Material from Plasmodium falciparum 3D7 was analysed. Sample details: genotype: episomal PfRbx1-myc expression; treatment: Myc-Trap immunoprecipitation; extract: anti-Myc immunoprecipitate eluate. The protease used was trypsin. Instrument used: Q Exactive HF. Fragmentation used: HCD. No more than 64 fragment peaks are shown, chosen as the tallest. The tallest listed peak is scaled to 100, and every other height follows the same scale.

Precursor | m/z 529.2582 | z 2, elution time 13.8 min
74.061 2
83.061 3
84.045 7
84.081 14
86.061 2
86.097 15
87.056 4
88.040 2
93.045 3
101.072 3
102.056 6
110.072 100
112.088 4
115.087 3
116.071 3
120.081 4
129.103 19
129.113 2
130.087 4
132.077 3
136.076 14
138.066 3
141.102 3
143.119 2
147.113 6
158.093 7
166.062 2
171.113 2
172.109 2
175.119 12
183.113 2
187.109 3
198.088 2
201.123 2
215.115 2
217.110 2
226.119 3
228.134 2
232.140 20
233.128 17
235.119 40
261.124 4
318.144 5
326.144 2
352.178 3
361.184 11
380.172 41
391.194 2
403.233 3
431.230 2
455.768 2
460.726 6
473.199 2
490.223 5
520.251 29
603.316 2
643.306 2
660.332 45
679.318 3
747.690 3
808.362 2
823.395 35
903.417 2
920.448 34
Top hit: HPYGIEEGR (very high, 99%)
PTMs: none | Precursor error: +2.8 ppm | Backbone bonds with an ion: 8 of 8 | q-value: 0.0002 | Source protein: Uncharacterized protein (PF3D7_0307700, O97255) | Residues: 1036-1044 | Order taken from the database: none
Peak annotations:
110.072: immonium H
660.332: y6
380.172: b3-H2O
235.119: b2
823.395: y7
920.448: y8
520.251: prec-H2O++
232.140: y2
233.128: internal-PY-CO
86.097: immonium L/I
136.076: immonium Y
175.119: y1
361.184: y3
158.093: y1-NH3
84.045: immonium E-H2O
460.726: y8++
102.056: immonium E
318.144: internal-PYG
490.223: y4
261.124: internal-PY
112.088: immonium R-NH3
679.318: b6-H2O
473.199: y4-NH3
215.115: y2-NH3
143.119: internal-GI-CO
808.362: b7-H2O
603.316: y5
903.417: y8-NH3
643.306: y6-NH3
431.230: internal-PYGI
129.113: immonium R
217.110: b2-H2O
171.113: internal-GI